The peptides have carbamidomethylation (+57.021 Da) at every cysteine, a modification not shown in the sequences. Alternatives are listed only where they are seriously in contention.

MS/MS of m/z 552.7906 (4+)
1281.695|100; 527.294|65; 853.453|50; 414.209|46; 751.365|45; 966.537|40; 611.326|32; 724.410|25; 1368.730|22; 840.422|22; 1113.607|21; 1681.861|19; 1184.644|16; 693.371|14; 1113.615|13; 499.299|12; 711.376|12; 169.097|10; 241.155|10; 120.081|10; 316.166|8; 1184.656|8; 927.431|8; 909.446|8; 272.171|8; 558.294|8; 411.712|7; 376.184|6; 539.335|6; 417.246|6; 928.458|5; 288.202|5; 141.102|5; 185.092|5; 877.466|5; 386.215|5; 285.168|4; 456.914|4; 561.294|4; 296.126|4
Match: RQELPSESPAFIELGHELR, probability 99%
Mods: none
Chemical formula: C97H154N28O31
Calculated monoisotopic mass: 2207.1335 Da
Intensity explained: 83%
Bond coverage: 14 of 18
Measured neutral mass: 2207.133 Da
Fragment matches: Imm-F (120.081), internal PA-CO (141.102), internal PA (169.097), internal PS (185.092), b2 (285.168), y2 (288.202), internal PAF (316.166), a3 (386.215), b7-H2O++ (411.712), b3 (414.209), y3 (417.246), y12+++ (456.914), a4 (499.299), b4 (527.294), internal PAFIE (558.294), y15+++ (561.294), y5 (611.326), b6-H2O (693.371), b6 (711.376), y6 (724.410), b7 (840.422), y7 (853.453), b8-H2O (909.446), y8 (966.537), y9 (1113.607), y10 (1184.644), y11 (1281.695), y12 (1368.730), y15 (1681.861)

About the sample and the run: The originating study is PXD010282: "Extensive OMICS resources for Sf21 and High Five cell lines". The study's record names Spodoptera frugiperda and Trichoplusia ni. Recorded for this sample: strain: High Five; material: cells; extract: tryptic peptides, high pH reversed-phase prefractionated; method: MaxQuant Andromeda peak list, HCD FTMS. Digest: trypsin. Multiply charged fragments may be listed at their singly charged m/z, since the data were charge-deconvoluted.